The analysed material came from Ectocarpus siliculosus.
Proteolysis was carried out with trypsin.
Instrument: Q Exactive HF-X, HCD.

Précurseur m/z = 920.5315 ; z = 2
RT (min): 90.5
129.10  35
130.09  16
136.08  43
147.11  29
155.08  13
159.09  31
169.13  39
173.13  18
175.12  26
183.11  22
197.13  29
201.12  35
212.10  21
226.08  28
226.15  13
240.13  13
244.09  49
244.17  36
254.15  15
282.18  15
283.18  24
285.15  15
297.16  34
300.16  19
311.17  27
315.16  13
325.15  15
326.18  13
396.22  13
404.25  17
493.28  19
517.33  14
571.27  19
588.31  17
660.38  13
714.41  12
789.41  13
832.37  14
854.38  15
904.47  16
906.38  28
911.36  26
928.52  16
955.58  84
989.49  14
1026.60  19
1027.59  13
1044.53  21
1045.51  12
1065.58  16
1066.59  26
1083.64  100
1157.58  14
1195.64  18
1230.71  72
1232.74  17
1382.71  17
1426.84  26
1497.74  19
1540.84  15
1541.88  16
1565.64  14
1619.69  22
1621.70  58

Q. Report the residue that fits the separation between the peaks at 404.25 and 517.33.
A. Between the peaks lies a gap of 113.08, matching leucine or isoleucine (L/I), for which the residue mass is 113.08.

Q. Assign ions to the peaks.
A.
147.11: y1 +K
404.25: y4 +TGV
517.33: y5 +L
955.58: y9
1083.64: y11 +GA
1230.71: y12 +F
1426.84: y14 +PV
201.12: b2 +VT
129.10: y1-H2O
130.09: y1-NH3
183.11: b2-H2O
282.18: b3-H2O
396.22: b5-H2O
493.28: b6-H2O
173.13: a2
212.10: int GGP
254.15: int GPV
311.17: int VGGP
315.16: int TVGG

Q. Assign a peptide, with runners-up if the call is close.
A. {"VTVGGPVFGAPDILLTGVK": 0.99}

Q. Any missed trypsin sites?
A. No missed cleavages.

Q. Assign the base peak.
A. The signal at m/z 1083.64 is annotated y11: the last 11 residues (GAPDILLTGVK), charge 1+.

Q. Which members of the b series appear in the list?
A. b2.

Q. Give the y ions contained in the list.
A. y1, y4, y5, y9, y11, y12 and y14.